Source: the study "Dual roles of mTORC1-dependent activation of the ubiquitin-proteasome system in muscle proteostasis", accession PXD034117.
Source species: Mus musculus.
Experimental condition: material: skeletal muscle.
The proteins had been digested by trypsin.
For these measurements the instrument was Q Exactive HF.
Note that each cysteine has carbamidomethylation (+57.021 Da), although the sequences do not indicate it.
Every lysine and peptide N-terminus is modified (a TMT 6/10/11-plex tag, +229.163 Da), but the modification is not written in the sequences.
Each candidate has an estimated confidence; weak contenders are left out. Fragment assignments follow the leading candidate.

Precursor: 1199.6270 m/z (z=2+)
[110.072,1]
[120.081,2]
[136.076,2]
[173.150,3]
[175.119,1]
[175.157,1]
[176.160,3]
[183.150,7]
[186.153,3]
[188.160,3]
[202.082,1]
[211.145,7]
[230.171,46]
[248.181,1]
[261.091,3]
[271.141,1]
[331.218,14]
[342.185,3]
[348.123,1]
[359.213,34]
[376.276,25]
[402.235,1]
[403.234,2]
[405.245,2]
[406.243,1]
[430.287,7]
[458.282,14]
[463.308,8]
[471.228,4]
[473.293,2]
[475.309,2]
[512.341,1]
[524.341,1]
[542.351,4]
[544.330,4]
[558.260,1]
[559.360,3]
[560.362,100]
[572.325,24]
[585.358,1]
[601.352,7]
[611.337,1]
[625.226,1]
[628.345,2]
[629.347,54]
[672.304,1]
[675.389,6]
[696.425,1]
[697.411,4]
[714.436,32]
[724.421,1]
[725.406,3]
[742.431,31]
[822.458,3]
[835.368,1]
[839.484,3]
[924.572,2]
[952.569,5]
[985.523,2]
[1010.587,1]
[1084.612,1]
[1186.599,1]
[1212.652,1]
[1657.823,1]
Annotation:
  376.276 y1 +K
  463.308 y2 +S
  560.362 y3 +P
  675.389 y4 +D
  822.458 y5 +F
  985.523 y6 +Y
  1186.599 y8 +SN
  359.213 b1 +E
  458.282 b2 +V
  572.325 b3 +N
  629.347 b4 +G
  742.431 b5 +L
  839.484 b6 +P
  952.569 b7 +I
  1212.652 b9 +ME
  542.351 y3-H2O
  611.337 b4-H2O
  724.421 b5-H2O
  725.406 b5-NH3
  331.218 a1
  430.287 a2
  544.330 a3
  601.352 a4
  714.436 a5
  924.572 a7
  183.150 LP-CO internal
  202.082 SN internal
  211.145 LP internal
  261.091 ME internal
  271.141 VNG internal
  342.185 PIM internal
  348.123 MES internal
  471.228 PIME internal
  558.260 PIMES internal
  672.304 PIMESN internal
  120.081 Imm-F
  136.076 Imm-Y
  230.171 intact tag
Candidate peptides:
  EVNGLPIMESNYFDPSK | 99%
Elemental formula: C102[13C]8H170N22[15N]2O33S
Mass error: +4.3 ppm
Share of listed intensity explained: 91%
Cleavages seen: 14 of 16
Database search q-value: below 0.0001
Protein: NADH dehydrogenase [ubiquinone] 1 beta subcomplex subunit 11, mitochondrial (Ndufb11, O09111)
Precursor neutral mass: 2397.239 Da